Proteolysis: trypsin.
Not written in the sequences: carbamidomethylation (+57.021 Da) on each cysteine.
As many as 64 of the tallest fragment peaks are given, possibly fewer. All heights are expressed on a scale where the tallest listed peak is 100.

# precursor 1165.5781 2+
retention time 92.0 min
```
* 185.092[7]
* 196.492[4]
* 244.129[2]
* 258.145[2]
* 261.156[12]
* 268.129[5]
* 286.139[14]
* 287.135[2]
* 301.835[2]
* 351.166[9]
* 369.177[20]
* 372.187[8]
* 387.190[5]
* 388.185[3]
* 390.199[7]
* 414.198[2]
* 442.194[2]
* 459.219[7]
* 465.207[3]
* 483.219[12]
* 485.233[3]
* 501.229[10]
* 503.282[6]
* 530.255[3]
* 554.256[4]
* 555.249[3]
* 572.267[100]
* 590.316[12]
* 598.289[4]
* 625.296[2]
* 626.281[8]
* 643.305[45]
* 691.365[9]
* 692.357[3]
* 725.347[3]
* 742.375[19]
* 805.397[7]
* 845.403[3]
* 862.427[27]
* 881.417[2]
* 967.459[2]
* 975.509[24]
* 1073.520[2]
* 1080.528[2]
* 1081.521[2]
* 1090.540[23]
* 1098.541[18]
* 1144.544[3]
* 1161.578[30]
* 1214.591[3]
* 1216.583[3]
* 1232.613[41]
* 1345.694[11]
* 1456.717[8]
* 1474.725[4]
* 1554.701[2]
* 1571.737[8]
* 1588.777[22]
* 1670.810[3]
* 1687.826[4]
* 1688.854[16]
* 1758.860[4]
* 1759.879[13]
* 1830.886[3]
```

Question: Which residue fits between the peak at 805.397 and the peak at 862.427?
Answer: Peak-to-peak difference 57.030; matches glycine (G), residue mass 57.021.

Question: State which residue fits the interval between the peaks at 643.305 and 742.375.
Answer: Subtraction gives 99.070, which matches the residue mass of valine (V) (99.068).

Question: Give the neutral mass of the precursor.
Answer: Using (m/z − 1.00728) × 2, the mass is 2329.142 Da.

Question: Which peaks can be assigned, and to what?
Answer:
572.27 b6
643.31 b7
1232.61 y12
1161.58 y11
862.43 y8
975.51 y9
1090.54 y10
1588.78 y15
369.18 b4-H2O
742.38 b8
1098.54 b11
286.14 b3
483.22 b5-H2O
261.16 y2
590.32 y5
1345.69 y13
501.23 b5
691.37 y6
626.28 b7-NH3
372.19 y3-H2O
1571.74 y15-NH3
1456.72 y14-NH3
805.40 y7
185.09 b2
390.20 y3
503.28 y4
387.19 b4
268.13 b3-H2O
554.26 b6-H2O
1687.83 y16
1214.59 y12-H2O
1670.81 y16-NH3
388.19 int. ATTN
555.25 b6-NH3
725.35 b8-NH3
845.40 y8-NH3
1144.54 y11-NH3
414.20 int. AVDQ
625.30 b7-H2O
1081.52 b11-NH3
258.15 a3
287.14 int. TNA
967.46 b10-H2O
1080.53 b11-H2O
1073.52 y21^2
244.13 y2-NH3

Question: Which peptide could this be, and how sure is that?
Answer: [+42.0106]-AATTNAAVDQLAADLGNTSLENK
ID confidence: 0.99

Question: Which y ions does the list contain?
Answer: y2, y3, y4, y5, y6, y7, y8, y9, y10, y11, y12, y13, y15, y16 and y21.

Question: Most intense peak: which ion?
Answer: At m/z 572.267: b6, corresponding to the first 6 residues (AATTNA), charge 1+.

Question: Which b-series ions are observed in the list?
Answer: b2, b3, b4, b5, b6, b7, b8 and b11.